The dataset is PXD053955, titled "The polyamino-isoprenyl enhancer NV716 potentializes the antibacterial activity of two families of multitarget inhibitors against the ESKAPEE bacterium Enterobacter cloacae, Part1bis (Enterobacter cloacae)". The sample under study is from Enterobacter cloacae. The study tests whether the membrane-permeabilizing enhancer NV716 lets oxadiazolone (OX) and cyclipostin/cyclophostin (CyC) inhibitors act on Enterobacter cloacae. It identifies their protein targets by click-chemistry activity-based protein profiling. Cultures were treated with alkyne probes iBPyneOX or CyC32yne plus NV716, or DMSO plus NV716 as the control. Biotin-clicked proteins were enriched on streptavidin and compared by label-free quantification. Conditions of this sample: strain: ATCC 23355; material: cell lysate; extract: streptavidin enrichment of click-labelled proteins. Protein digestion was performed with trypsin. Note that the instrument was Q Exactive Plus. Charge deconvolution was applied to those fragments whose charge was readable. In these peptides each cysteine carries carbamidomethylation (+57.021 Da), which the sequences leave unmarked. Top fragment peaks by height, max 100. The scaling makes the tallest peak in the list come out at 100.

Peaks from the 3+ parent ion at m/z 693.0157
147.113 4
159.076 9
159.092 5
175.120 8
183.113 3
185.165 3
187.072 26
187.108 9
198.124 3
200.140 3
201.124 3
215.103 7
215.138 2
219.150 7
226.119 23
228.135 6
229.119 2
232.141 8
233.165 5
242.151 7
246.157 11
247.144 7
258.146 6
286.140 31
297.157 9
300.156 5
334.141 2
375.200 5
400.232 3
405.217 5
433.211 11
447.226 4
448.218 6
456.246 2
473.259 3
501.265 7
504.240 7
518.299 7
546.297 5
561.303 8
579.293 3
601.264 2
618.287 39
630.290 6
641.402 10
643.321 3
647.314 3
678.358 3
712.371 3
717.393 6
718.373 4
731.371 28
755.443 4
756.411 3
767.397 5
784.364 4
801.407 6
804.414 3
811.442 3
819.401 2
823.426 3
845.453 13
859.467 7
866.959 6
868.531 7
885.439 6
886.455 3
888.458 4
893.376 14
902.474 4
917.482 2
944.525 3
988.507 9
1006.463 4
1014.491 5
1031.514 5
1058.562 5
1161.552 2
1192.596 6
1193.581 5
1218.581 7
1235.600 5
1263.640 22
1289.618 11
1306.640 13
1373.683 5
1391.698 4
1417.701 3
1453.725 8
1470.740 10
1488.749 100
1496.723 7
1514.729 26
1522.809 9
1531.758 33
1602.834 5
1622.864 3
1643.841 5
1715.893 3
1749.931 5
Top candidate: no peptide assigned
Precursor neutral mass: 2076.025 Da